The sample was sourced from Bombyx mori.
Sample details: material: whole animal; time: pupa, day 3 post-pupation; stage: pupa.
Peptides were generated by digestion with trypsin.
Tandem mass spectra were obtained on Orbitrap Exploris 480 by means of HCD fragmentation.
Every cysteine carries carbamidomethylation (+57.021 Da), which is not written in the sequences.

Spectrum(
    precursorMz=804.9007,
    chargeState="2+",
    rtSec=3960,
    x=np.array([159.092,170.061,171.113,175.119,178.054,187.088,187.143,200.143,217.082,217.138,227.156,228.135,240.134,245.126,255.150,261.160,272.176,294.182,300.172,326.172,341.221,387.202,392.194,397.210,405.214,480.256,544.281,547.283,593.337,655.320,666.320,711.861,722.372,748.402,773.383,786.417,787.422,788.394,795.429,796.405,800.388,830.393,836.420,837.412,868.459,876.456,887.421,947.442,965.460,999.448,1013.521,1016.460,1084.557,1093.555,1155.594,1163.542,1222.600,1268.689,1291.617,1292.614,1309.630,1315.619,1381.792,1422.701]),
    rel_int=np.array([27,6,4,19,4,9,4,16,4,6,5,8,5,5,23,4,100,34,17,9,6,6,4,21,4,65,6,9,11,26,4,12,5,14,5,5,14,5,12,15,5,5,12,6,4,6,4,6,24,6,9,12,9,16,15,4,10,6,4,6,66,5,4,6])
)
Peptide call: WISEKENELGEFK, 99%
Modifications: none | Mass error: +2.3 ppm | Cleavages seen: 9 of 12 | Observed mass: 1607.787 Da
Ion assignments: 294.182 y2 +FK, 593.337 y5 +LGE, 722.372 y6 +E, 836.420 y7 +N, 965.460 y8 +E, 1093.555 y9 +K, 547.283 y9 2+, 1222.600 y10 +E, 1309.630 y11 +S, 655.320 y11 2+, 1422.701 y12 +I, 711.861 y12 2+, 300.172 b2 +WI, 387.202 b3 +S, 773.383 b6 +EKE, 887.421 b7 +N, 1016.460 b8 +E, 1315.619 b11 +LGE, 405.214 y3-H2O, 947.442 y8-H2O, 1291.617 y11-H2O, 1292.614 y11-NH3, 999.448 b8-NH3, 272.176 a2, 171.113 int LG, 217.082 int SE, 159.092 Imm-W